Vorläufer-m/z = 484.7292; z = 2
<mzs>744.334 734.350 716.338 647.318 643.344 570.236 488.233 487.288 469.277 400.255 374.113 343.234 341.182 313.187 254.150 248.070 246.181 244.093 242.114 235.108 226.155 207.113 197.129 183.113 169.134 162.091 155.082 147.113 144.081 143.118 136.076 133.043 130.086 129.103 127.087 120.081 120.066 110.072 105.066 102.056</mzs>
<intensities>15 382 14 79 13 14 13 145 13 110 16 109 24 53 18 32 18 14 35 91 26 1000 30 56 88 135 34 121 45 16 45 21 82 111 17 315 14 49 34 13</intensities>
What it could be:
1. SFSC[Carbamidomethyl]SGPVK - 99%
Modified residues: carbamidomethylation on C4; Chemical formula: C41H65N11O14S; Calculated monoisotopic mass: 967.4433 Da; Error: +0.5 ppm; Share of listed intensity explained: 84%; From protein: Transmembrane protein 87B (Tmem87b, Q8BKU8); Species: Mus musculus; Neutral mass: 967.444 Da
Assigned peaks:
  120.08 imm. F
  127.09 int(GP-CO)
  129.10 y1-H2O
  130.09 y1-NH3
  133.04 imm. C(cam)
  147.11 y1
  155.08 int(GP)
  169.13 int(PV-CO)
  197.13 int(PV)
  207.11 a2
  235.11 b2
  242.11 int(SGP)
  246.18 y2
  248.07 int(SC[Carbamidomethyl])
  254.15 int(GPV)
  341.18 int(SGPV)
  343.23 y3
  400.26 y4
  469.28 y5-H2O
  487.29 y5
  647.32 y6
  716.34 y7-H2O
  734.35 y7

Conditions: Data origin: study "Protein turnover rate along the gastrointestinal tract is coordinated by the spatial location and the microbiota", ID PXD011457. The sample analysed here came from Mus musculus. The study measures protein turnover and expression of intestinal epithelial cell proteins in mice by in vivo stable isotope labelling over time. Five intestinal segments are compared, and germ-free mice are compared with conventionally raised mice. Recorded for this sample: fraction: SAX fraction pH 11. Peptides were produced with trypsin as the protease. Precursor fragmentation: HCD.